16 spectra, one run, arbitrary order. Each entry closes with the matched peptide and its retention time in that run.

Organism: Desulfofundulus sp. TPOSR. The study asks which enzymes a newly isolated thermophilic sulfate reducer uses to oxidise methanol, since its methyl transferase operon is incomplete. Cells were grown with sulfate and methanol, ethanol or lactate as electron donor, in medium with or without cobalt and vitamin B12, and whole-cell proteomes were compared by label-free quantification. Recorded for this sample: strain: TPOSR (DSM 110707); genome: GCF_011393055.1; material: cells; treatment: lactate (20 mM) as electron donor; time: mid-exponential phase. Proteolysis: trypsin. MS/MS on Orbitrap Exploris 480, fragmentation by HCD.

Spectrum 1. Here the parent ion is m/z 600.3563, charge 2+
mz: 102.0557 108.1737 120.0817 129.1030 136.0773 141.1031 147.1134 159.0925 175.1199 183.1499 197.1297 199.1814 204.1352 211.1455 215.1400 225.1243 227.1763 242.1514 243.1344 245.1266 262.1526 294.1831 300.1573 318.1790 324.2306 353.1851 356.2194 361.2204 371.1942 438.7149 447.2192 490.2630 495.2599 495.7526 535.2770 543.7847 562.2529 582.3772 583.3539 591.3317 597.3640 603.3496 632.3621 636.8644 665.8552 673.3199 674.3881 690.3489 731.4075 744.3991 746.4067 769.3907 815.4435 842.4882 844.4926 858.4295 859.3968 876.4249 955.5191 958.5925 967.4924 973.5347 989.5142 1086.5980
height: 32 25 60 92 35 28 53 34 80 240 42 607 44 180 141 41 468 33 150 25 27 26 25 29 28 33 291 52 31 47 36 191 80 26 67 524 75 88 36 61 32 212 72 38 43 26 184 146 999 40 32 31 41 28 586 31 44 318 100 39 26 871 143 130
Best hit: LLELGAIEVSR (0.99)
Peak labels: 175.1199 y1, 262.1526 y2, 361.2204 y3, 490.2630 y4, 603.3496 y5, 674.3881 y6, 731.4075 y7, 844.4926 y8, 973.5347 y9, 227.1763 b2, 356.2194 b3, 597.3640 b6, 245.1266 y2-NH3, 955.5191 y9-H2O, 199.1814 a2, 215.1400 internal LE-CO, 225.1243 internal LE-H2O, 242.1514 internal LGA, 243.1344 internal LE, 300.1573 internal ELG, 371.1942 internal ELGA, 102.0557 imm. E
Retention time: 32.8 min

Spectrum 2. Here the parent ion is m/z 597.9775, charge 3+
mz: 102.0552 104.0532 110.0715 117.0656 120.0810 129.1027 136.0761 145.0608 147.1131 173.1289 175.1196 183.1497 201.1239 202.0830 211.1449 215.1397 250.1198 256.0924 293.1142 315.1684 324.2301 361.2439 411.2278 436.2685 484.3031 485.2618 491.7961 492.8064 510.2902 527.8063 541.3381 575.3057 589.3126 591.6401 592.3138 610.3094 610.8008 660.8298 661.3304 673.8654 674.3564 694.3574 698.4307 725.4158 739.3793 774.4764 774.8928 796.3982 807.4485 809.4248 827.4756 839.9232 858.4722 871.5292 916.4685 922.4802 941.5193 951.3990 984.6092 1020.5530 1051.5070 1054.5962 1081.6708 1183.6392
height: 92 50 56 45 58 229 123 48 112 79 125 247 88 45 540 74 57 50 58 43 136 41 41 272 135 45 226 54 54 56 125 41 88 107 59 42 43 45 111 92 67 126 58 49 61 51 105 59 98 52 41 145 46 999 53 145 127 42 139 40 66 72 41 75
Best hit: ISNMYEINEALRGPGK (0.99)
Peak labels: 147.1131 y1, 698.4307 y7, 827.4756 y8, 941.5193 y9, 1054.5962 y10, 527.8063 y10²⁺, 1183.6392 y11, 673.8654 y12²⁺, 739.3793 y13²⁺, 796.3982 y14²⁺, 839.9232 y15²⁺, 201.1239 b2, 315.1684 b3, 129.1027 y1-H2O, 173.1289 a2, 102.0552 imm. E, 104.0532 imm. M, 136.0761 imm. Y
Retention time: 27.9 min

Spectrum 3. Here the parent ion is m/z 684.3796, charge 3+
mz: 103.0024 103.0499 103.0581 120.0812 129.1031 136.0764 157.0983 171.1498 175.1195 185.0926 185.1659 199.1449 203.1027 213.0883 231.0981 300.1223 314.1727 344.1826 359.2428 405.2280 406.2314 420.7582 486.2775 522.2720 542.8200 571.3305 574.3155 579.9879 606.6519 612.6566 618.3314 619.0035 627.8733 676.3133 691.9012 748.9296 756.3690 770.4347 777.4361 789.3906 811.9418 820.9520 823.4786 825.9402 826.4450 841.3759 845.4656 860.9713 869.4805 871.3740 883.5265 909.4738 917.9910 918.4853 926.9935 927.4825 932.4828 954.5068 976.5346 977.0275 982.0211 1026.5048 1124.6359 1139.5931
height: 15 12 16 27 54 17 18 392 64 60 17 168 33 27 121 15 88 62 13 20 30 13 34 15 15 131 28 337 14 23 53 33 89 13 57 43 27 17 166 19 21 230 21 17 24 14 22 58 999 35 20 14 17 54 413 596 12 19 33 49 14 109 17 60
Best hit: VVDPSGNQLGIMPVREALR (0.99)
Peak labels: 175.1195 y1, 359.2428 y3, 420.7582 y7²⁺, 486.2775 y8²⁺, 542.8200 y9²⁺, 571.3305 y10²⁺, 627.8733 y11²⁺, 691.9012 y12²⁺, 748.9296 y13²⁺, 777.4361 y14²⁺, 820.9520 y15²⁺, 869.4805 y16²⁺, 579.9879 y16³⁺, 926.9935 y17²⁺, 618.3314 y17³⁺, 976.5346 y18²⁺, 199.1449 b2, 314.1727 b3, 823.4786 y7-NH3, 1124.6359 y10-NH3, 811.9418 y15-H2O²⁺, 860.9713 y16-NH3²⁺, 917.9910 y17-H2O²⁺, 918.4853 y17-NH3²⁺, 171.1498 a2, 157.0983 internal PS-CO, 185.0926 internal PS, 213.0883 internal DP, 300.1223 internal DPS, 977.0275 y18²⁺ M+1
Retention time: 29.2 min

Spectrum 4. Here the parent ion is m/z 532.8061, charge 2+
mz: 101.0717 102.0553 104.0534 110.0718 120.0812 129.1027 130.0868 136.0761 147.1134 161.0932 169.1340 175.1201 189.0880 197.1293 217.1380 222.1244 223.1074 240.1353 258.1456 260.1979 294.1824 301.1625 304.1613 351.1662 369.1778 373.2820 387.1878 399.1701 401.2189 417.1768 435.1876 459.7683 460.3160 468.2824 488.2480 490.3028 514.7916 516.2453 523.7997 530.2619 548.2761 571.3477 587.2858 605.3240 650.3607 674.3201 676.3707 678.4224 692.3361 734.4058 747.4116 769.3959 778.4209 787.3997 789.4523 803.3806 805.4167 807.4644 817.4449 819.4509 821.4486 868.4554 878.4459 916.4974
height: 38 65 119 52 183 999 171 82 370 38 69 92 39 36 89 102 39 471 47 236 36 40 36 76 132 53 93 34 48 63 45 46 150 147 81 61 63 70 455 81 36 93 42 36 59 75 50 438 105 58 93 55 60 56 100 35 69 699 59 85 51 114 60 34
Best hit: EKEFASILK (0.99)
Peak labels: 147.1134 y1, 260.1979 y2, 373.2820 y3, 460.3160 y4, 678.4224 y6, 807.4644 y7, 468.2824 y8²⁺, 258.1456 b2, 387.1878 b3, 692.3361 b6, 805.4167 b7, 129.1027 y1-H2O, 130.0868 y1-NH3, 789.4523 y7-H2O, 459.7683 y8-NH3²⁺, 240.1353 b2-H2O, 369.1778 b3-H2O, 516.2453 b4-H2O, 587.2858 b5-H2O, 674.3201 b6-H2O, 787.3997 b7-H2O, 102.0553 a1, 523.7997 parent-H2O²⁺, 435.1876 internal EFAS, 120.0812 imm. F
Retention time: 21.9 min

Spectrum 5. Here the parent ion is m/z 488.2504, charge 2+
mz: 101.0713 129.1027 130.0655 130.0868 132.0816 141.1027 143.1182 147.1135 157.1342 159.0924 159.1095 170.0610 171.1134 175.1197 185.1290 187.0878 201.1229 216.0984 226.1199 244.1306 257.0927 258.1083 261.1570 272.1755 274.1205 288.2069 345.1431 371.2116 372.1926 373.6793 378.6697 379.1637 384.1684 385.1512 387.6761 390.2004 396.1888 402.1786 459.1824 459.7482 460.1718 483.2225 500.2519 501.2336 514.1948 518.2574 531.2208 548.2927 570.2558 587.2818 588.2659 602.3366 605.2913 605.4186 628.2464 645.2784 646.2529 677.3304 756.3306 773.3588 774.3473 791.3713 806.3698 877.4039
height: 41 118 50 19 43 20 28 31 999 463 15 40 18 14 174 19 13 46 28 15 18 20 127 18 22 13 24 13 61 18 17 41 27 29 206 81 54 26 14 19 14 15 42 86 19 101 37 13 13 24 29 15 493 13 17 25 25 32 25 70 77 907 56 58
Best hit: AIWSQENK (0.99)
Peak labels: 147.1135 y1, 261.1570 y2, 390.2004 y3, 518.2574 y4, 605.2913 y5, 791.3713 y6, 396.1888 y6²⁺, 185.1290 b2, 371.2116 b3, 129.1027 y1-H2O, 130.0868 y1-NH3, 244.1306 y2-NH3, 372.1926 y3-H2O, 500.2519 y4-H2O, 501.2336 y4-NH3, 587.2818 y5-H2O, 588.2659 y5-NH3, 773.3588 y6-H2O, 774.3473 y6-NH3, 387.6761 y6-NH3²⁺, 157.1342 a2, 216.0984 internal SQ, 258.1083 internal QE, 274.1205 internal WS, 345.1431 internal SQE, 384.1684 internal WSQ-H2O, 402.1786 internal WSQ, 459.1824 internal SQEN, 531.2208 internal WSQE, 101.0713 imm. Q, 159.0924 imm. W
Retention time: 17.4 min

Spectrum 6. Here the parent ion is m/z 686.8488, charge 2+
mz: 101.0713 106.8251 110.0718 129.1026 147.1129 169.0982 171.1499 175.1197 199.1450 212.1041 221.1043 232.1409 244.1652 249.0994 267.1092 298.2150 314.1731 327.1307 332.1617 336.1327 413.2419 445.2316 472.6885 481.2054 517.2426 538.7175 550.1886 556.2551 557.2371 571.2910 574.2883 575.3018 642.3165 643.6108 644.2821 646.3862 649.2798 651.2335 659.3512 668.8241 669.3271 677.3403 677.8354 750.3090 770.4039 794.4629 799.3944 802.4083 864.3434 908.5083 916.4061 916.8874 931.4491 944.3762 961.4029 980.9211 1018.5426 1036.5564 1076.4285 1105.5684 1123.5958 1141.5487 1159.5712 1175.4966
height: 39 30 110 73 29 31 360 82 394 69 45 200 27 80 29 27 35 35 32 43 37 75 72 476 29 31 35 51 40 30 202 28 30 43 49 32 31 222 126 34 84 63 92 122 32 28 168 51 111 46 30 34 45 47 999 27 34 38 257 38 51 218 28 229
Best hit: GREVEIDGIGDGR (0.99)
Peak labels: 175.1197 y1, 232.1409 y2, 574.2883 y6, 802.4083 y8, 931.4491 y9, 1159.5712 y11, 571.2910 b5, 799.3944 b7, 1141.5487 b11, 677.8354 parent-H2O²⁺
Retention time: 18.7 min

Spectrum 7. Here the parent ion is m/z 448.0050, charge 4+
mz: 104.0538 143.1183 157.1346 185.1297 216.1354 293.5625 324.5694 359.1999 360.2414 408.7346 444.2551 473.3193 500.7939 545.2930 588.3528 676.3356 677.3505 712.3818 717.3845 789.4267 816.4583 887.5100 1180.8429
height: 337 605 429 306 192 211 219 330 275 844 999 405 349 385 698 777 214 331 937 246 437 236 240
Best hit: SKITDMLLAVEDIGKR (0.99)
Peak labels: 360.2414 y3, 473.3193 y4, 588.3528 y5, 717.3845 y6, 359.1999 y6²⁺, 816.4583 y7, 408.7346 y7²⁺, 887.5100 y8, 444.2551 y8²⁺, 500.7939 y9²⁺, 216.1354 b2, 545.2930 b5, 676.3356 b6, 789.4267 b7, 157.1346 internal LA-CO, 185.1297 internal LA, 104.0538 imm. M
Retention time: 41.9 min

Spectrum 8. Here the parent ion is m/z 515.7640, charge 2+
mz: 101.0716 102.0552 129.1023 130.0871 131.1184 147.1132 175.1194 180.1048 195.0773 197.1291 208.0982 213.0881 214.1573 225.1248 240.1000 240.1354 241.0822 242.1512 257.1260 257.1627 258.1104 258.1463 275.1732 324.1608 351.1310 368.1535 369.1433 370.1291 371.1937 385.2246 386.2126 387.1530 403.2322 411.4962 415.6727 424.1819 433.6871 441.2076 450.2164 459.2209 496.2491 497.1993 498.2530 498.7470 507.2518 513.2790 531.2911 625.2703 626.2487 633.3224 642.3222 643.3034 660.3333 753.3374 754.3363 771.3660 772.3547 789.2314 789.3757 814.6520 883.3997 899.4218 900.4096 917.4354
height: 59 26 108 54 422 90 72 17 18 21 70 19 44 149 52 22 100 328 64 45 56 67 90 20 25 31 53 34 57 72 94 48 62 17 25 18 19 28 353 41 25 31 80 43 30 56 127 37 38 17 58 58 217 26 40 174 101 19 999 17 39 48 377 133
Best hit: LQEEQQQK (0.99)
Peak labels: 147.1132 y1, 275.1732 y2, 403.2322 y3, 531.2911 y4, 660.3333 y5, 789.3757 y6, 917.4354 y7, 459.2209 y7²⁺, 242.1512 b2, 371.1937 b3, 129.1023 y1-H2O, 130.0871 y1-NH3, 257.1627 y2-H2O, 258.1463 y2-NH3, 513.2790 y4-H2O, 642.3222 y5-H2O, 643.3034 y5-NH3, 771.3660 y6-H2O, 772.3547 y6-NH3, 899.4218 y7-H2O, 900.4096 y7-NH3, 450.2164 y7-H2O²⁺, 225.1248 b2-NH3, 214.1573 a2, 507.2518 parent-NH3²⁺, 240.1000 internal QE-H2O, 257.1260 internal QQ, 258.1104 internal QE, 369.1433 internal QEE-H2O, 387.1530 internal QEE, 101.0716 imm. Q, 102.0552 imm. E
Retention time: 6.7 min

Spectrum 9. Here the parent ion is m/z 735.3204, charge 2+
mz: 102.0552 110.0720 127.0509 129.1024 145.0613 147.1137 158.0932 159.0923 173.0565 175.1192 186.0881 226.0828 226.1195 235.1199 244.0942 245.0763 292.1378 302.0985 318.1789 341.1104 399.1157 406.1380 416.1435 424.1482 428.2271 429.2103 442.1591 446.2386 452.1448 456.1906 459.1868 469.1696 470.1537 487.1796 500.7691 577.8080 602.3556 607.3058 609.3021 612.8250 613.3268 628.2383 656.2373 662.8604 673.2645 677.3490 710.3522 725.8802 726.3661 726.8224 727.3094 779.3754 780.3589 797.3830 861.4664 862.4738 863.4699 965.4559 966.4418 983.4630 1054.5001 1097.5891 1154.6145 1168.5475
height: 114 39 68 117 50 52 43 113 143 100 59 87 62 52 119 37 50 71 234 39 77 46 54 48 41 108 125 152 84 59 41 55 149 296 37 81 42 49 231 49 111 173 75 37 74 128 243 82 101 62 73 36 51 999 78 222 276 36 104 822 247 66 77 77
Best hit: GDENAWSTYQGNK (0.99)
Peak labels: 147.1137 y1, 318.1789 y3, 446.2386 y4, 609.3021 y5, 710.3522 y6, 797.3830 y7, 983.4630 y8, 1054.5001 y9, 1168.5475 y10, 173.0565 b2, 302.0985 b3, 416.1435 b4, 487.1796 b5, 673.2645 b6, 129.1024 y1-H2O, 428.2271 y4-H2O, 429.2103 y4-NH3, 779.3754 y7-H2O, 780.3589 y7-NH3, 965.4559 y8-H2O, 966.4418 y8-NH3, 399.1157 b4-NH3, 469.1696 b5-H2O, 470.1537 b5-NH3, 656.2373 b6-NH3, 145.0613 a2, 459.1868 a5, 158.0932 internal NA-CO, 186.0881 internal NA, 226.0828 internal EN-H2O, 244.0942 internal EN, 245.0763 internal DE, 102.0552 imm. E, 159.0923 imm. W
Retention time: 20.2 min

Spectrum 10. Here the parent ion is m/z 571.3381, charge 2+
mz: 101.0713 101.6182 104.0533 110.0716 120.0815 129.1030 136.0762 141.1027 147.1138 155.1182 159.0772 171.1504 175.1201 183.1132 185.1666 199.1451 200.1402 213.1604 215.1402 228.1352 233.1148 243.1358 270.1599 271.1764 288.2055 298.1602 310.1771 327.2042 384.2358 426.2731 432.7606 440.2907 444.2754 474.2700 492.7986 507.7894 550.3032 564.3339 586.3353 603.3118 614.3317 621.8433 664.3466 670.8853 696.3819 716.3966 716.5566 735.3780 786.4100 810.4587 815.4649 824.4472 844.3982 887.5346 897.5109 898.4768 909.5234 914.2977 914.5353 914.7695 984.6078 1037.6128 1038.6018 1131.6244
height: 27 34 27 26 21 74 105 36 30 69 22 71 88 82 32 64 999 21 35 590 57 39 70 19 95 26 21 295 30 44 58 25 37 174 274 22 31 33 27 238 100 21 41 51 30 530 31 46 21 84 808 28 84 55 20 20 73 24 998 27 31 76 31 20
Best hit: NIVVLEGELR (0.99)
Peak labels: 175.1201 y1, 288.2055 y2, 474.2700 y4, 603.3118 y5, 716.3966 y6, 815.4649 y7, 914.5353 y8, 228.1352 b2, 327.2042 b3, 426.2731 b4, 271.1764 y2-NH3, 897.5109 y8-NH3, 310.1771 b3-NH3, 200.1402 a2, 171.1504 internal VV-CO, 185.1666 internal IV-CO, 199.1451 internal VV, 213.1604 internal IV, 215.1402 internal LE-CO, 243.1358 internal LE
Retention time: 29.8 min

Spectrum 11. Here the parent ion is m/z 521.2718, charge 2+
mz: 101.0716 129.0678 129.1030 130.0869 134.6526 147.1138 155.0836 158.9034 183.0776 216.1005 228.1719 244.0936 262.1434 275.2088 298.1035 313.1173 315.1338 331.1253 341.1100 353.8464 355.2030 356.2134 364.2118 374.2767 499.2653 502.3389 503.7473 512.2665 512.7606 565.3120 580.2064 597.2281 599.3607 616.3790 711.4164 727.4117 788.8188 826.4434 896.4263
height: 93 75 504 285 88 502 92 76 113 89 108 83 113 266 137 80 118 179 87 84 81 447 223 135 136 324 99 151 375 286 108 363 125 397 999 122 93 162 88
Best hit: (pyro)-QADQNGAVKK (0.99)
Peak labels: 147.1138 y1, 275.2088 y2, 374.2767 y3, 502.3389 y5, 616.3790 y6, 183.0776 b2, 298.1035 b3, 597.2281 b6, 129.1030 y1-H2O, 130.0869 y1-NH3, 599.3607 y6-NH3, 727.4117 y7-NH3, 364.2118 y7-NH3²⁺, 580.2064 b6-NH3, 155.0836 a2, 512.2665 parent-H2O²⁺, 512.7606 parent-NH3²⁺, 129.0678 internal GA, 216.1005 internal DQ-CO, 228.1719 internal VK, 244.0936 internal DQ, 315.1338 internal ADQ, 101.0716 imm. Q
Retention time: 7.0 min

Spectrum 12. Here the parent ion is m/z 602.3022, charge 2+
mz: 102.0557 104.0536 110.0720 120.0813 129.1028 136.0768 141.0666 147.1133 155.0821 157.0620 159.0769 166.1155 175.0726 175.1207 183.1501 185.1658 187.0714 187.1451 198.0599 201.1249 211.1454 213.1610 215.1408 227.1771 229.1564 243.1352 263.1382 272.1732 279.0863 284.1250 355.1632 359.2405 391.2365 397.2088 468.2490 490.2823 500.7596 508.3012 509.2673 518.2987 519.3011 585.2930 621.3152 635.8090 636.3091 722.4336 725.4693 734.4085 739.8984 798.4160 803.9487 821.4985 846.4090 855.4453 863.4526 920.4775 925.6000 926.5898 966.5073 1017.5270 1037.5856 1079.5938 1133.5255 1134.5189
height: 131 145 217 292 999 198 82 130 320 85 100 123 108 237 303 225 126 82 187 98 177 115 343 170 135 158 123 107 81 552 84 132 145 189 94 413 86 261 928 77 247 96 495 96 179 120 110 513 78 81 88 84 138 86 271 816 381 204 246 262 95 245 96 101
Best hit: ADPGELMMALR (0.99)
Peak labels: 175.1207 y1, 359.2405 y3, 490.2823 y4, 734.4085 y6, 863.4526 y7, 920.4775 y8, 1017.5270 y9, 509.2673 y9²⁺, 187.0714 b2, 284.1250 b3, 159.0769 a2, 397.2088 internal PGEL, 102.0557 imm. E, 104.0536 imm. M
Retention time: 35.4 min

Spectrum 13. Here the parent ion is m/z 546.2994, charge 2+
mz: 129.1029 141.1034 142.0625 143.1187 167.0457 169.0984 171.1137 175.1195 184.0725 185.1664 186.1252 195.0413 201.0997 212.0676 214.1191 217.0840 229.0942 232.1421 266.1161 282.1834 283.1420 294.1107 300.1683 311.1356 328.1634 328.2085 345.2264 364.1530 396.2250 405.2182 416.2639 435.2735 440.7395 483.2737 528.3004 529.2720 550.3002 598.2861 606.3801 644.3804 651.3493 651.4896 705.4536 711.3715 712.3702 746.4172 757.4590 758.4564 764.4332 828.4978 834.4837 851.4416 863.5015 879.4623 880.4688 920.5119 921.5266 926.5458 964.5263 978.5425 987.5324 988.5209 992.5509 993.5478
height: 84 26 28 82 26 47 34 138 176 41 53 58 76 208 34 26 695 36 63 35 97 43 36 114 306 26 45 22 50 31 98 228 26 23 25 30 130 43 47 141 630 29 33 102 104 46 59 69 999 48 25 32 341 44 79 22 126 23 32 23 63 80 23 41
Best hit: NNVLTDFIR (0.99)
Peak labels: 175.1195 y1, 435.2735 y3, 550.3002 y4, 651.3493 y5, 764.4332 y6, 863.5015 y7, 229.0942 b2, 328.1634 b3, 746.4172 y6-H2O, 212.0676 b2-NH3, 311.1356 b3-NH3, 201.0997 a2, 300.1683 a3, 186.1252 internal NV-CO, 214.1191 internal NV, 217.0840 internal TD, 364.1530 internal TDF
Probable co-eluting peptide: GEKPADLPALVEAIGR, 3+, precursor 545.98. Ions: 232.1421 y2, 345.2264 y3, 416.2639 y4, 598.2861 b6, 711.3715 b7, 757.4590 y7, 828.4978 y8, 879.4623 b9, 992.5509 b10
Retention time: 35.1 min

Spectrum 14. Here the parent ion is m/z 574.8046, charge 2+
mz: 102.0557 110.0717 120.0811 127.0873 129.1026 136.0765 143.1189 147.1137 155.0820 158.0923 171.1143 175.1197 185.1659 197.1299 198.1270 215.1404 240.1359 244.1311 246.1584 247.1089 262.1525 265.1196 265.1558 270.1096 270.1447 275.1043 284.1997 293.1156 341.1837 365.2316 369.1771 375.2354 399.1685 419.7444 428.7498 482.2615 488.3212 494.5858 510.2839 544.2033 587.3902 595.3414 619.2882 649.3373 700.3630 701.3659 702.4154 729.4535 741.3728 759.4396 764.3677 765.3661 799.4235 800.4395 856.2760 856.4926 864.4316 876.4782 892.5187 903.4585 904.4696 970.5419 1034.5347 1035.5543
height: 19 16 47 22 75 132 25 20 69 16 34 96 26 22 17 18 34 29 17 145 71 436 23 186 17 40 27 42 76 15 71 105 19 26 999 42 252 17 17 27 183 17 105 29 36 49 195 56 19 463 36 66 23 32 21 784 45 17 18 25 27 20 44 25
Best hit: EYPGDVLISR (0.99)
Peak labels: 175.1197 y1, 262.1525 y2, 375.2354 y3, 488.3212 y4, 587.3902 y5, 702.4154 y6, 759.4396 y7, 856.4926 y8, 428.7498 y8²⁺, 510.2839 y9²⁺, 293.1156 b2, 158.0923 y1-NH3, 419.7444 y8-H2O²⁺, 275.1043 b2-H2O, 544.2033 b5-H2O, 102.0557 a1, 265.1196 a2, 127.0873 internal PG-CO, 155.0820 internal PG, 270.1096 internal PGD, 369.1771 internal PGDV, 482.2615 internal PGDVL, 136.0765 imm. Y
Retention time: 27.3 min

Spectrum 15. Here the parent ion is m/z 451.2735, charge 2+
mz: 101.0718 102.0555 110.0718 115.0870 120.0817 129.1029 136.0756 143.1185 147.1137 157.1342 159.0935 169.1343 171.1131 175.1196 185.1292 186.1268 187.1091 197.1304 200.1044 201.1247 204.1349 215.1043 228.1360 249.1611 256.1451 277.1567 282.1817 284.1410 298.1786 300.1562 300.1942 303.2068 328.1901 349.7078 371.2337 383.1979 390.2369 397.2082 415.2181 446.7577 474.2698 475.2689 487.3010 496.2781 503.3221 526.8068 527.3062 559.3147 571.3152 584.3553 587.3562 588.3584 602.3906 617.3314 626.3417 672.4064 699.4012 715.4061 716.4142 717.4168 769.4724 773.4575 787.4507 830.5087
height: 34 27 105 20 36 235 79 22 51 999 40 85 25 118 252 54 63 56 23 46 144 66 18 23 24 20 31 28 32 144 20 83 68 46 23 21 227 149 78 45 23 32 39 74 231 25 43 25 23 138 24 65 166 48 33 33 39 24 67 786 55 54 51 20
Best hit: AIDVISVGK (0.99)
Peak labels: 147.1137 y1, 204.1349 y2, 303.2068 y3, 390.2369 y4, 503.3221 y5, 602.3906 y6, 717.4168 y7, 830.5087 y8, 185.1292 b2, 300.1562 b3, 129.1029 y1-H2O, 186.1268 y2-H2O, 187.1091 y2-NH3, 699.4012 y7-H2O, 157.1342 a2, 201.1247 internal IS, 215.1043 internal DV, 282.1817 internal VIS-H2O, 300.1942 internal VIS, 328.1901 internal IDV, 415.2181 internal DVIS
Retention time: 22.6 min

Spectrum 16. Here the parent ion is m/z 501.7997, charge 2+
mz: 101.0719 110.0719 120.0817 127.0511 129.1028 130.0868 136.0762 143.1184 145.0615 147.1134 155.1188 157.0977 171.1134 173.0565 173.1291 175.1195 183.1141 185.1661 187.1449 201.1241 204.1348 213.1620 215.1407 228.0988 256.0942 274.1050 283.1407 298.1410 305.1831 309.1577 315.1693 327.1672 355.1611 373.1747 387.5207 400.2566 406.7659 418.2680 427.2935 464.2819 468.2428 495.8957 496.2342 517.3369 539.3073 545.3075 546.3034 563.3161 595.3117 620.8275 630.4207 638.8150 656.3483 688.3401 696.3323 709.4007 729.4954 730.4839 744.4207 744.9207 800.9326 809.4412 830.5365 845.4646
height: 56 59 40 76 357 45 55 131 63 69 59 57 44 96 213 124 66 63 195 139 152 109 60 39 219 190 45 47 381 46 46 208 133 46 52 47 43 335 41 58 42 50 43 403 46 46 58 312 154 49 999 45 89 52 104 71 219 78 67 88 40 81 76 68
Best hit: GDTVLVLTGK (0.90); else GDTVLVITGK (0.05)
Mass alone cannot separate the I and L versions.
Peak labels for the leading candidate: 147.1134 y1, 204.1348 y2, 305.1831 y3, 418.2680 y4, 517.3369 y5, 630.4207 y6, 729.4954 y7, 830.5365 y8, 173.0565 b2, 274.1050 b3, 373.1747 b4, 129.1028 y1-H2O, 130.0868 y1-NH3, 400.2566 y4-H2O, 406.7659 y8-H2O²⁺, 464.2819 y9-H2O²⁺, 256.0942 b3-H2O, 355.1611 b4-H2O, 468.2428 b5-H2O, 145.0615 a2, 173.1291 internal TV-CO, 183.1141 internal TV-H2O, 185.1661 internal VL-CO, 187.1449 internal LT-CO, 201.1241 internal TV, 213.1620 internal VL, 215.1407 internal LT, 427.2935 internal LVLT
Retention time: 24.5 min